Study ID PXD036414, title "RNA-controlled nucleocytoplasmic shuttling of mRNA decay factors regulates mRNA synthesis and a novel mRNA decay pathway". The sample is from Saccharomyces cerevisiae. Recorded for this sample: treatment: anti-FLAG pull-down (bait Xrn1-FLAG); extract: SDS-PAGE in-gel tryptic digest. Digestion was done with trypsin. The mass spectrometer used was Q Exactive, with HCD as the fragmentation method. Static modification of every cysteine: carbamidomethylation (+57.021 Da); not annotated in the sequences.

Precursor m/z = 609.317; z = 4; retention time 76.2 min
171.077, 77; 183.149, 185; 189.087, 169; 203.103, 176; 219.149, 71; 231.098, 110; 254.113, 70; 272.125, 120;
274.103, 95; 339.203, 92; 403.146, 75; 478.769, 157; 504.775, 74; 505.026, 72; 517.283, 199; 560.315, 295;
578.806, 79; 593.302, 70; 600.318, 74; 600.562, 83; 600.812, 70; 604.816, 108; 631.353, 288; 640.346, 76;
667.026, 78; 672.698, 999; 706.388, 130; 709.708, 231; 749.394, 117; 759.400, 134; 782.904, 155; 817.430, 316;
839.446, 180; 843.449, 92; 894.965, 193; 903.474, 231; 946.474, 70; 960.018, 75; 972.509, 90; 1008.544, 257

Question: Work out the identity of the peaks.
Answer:
593.302  y(5)
706.388  y(6)
843.449  y(7)
478.769  y(8)²⁺
604.816  y(10)²⁺
782.904  y(13)²⁺
839.446  y(14)²⁺
903.474  y(15)²⁺
960.018  y(16)²⁺
640.346  y(16)³⁺
1008.544  y(17)²⁺
672.698  y(17)³⁺
749.394  y(19)³⁺
189.087  b(2)
894.965  y(15)-NH3²⁺
171.077  b(2)-H2O
272.125  b(3)-H2O
203.103  int. TT
231.098  int. TE
339.203  int. PIQ

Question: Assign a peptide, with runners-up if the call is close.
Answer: STTEPIQLNNKHDLHLRPGTY 99%

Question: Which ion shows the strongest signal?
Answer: m/z 672.698: y(17)³⁺, the last 17 residues (PIQLNNKHDLHLRPGTY), charge 3+.

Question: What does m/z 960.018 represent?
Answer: m/z 960.018: y(16)²⁺, the last 16 residues (IQLNNKHDLHLRPGTY), charge 2+.